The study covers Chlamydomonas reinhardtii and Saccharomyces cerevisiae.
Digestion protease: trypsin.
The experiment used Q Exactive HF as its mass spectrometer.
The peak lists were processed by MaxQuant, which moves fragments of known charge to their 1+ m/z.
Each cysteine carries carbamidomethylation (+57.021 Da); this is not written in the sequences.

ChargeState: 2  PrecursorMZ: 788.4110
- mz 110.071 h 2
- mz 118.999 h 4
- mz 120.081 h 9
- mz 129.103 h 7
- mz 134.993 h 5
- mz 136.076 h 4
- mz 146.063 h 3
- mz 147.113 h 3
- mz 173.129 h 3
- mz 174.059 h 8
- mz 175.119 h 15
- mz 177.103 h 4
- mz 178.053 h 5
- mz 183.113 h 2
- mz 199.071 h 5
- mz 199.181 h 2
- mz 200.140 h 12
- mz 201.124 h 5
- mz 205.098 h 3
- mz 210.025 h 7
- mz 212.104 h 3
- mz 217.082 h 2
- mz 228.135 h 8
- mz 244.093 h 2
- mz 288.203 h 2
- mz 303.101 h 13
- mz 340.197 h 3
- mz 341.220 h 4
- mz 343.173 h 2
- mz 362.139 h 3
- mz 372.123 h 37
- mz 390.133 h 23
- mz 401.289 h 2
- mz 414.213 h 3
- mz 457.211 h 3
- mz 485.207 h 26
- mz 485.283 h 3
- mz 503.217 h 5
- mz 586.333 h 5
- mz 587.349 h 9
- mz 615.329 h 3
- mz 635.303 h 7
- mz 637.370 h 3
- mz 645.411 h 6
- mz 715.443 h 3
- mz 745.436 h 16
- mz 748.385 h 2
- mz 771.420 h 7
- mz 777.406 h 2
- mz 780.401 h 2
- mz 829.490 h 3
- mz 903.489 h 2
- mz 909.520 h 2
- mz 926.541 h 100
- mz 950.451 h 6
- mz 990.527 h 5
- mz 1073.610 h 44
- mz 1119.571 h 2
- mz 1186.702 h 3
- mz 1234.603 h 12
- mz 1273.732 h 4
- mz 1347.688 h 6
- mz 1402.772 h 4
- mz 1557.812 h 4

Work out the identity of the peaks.
y1 +R 175.119
y2 +I 288.203
y3 +I 401.289
y5 +GE 587.349
y6 +K 715.443
y7 +N 829.490
y8 +P 926.541
y9 +F 1073.610
y10 +L 1186.702
y11 +S 1273.732
y11^2 637.370
y12 +E 1402.772
b1 +[Acetyl]-M 174.059
b2 +E 303.101
b3 +S 390.133
b4 +L 503.217
y8-17 909.520
b3-18 372.123
b4-18 485.207
a1 146.063
a3 362.139
int. SL-28 173.129
int. SL-18 183.113
int. ES-18 199.071
int. SL 201.124
int. PN 212.104
int. ES 217.082
int. PNK 340.197
immonium F 120.081

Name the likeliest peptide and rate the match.
* [Acetyl]-MESLFPNKGEIIR (confidence 0.99)

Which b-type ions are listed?
b1, b2, b3 and b4.